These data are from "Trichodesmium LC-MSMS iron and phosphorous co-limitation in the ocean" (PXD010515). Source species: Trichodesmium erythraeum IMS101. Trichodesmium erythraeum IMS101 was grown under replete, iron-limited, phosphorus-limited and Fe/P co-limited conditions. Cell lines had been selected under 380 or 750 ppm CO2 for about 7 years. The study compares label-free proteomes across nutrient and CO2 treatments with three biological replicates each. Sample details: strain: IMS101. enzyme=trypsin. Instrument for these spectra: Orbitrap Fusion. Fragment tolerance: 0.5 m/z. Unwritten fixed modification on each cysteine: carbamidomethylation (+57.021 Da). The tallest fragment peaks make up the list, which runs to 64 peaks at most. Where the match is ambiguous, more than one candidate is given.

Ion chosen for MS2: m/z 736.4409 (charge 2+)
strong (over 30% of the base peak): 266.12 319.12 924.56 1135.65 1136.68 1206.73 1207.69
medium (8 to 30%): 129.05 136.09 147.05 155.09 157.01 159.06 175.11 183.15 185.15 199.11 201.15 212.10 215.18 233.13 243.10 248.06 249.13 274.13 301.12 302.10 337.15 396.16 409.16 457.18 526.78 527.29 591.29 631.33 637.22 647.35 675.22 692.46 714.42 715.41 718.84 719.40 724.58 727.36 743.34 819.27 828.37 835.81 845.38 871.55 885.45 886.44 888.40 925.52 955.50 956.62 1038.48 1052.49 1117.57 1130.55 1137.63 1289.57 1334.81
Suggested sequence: HQAPNPILISILR (0.99)
Chemical formula: C67H114N20O17; Calculated monoisotopic mass: 1470.8671 Da; Share of listed intensity explained: 46%; Backbone bonds with an ion: 7 of 12; Protein match: Thioesterase (Tery_1343, Q116B6); Location: 137-149; Species: Trichodesmium erythraeum; Measured neutral mass: 1470.867 Da; Order taken from the database: P4-N5, P6-I7, I9-L12
Peak annotations: 1135.65 y10 | 1206.73 y11 | 1136.68 y10 13C | 266.12 b2 | 1207.69 y11 13C | 319.12 b3-H2O | 924.56 y8 | 249.13 b2-NH3 | 175.11 y1 | 337.15 b3 | 714.42 y6 | 1334.81 y12 | 925.52 y8 13C | 248.06 b2-H2O | 727.36 prec-H2O²⁺ | 871.55 b8 | 157.01 y1-H2O